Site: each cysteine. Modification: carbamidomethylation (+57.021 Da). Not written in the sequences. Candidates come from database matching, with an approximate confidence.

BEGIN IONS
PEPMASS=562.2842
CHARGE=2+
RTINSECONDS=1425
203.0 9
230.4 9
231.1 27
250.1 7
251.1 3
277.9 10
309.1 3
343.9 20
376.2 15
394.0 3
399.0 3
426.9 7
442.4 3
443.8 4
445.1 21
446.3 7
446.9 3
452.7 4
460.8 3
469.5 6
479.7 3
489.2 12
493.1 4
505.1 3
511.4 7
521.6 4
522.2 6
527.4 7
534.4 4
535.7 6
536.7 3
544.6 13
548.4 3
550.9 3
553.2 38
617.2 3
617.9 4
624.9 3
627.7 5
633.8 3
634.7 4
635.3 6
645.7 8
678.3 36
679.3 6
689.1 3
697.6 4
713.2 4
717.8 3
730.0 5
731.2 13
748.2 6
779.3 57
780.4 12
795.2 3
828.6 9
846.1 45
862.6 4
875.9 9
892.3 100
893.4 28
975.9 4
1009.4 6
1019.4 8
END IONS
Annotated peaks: 376.2 (y3 +QTK), 489.2 (y4 +I), 731.2 (y6 +EL), 846.1 (y7 +D), 1009.4 (y8 +Y), 277.9 (b2 +NY), 522.2 (b4 +DE), 635.3 (b5 +L), 748.2 (b6 +I), 231.1 (y2-NH3), 713.2 (y6-H2O), 617.2 (b5-H2O), 553.2 (precursor-H2O++)
First choice: NYDELIQTK
Probability correct: 0.99
PTMs: none; Molecular formula: C49H78N12O18; Bond coverage: 6 of 8; From protein: Aspartokinase (C8U37_105124, A0A2T5IN30); Location: 96-104; Organism: Trichococcus patagoniensis; Precursor neutral mass: 1122.554 Da; Order not shown by the fragments: Q7-K9

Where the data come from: The sample analysed here came from Trichococcus patagoniensis. Conditions of this sample: strain: DSM 18806T; material: cells; treatment: growth at 30 °C; extract: French press lysate, in-gel tryptic digest; fraction: gel slice b. The protease used was trypsin. Precursors were fragmented using CID; instrument: LTQ Orbitrap. MS2 resolution: low (0.5 m/z tolerance).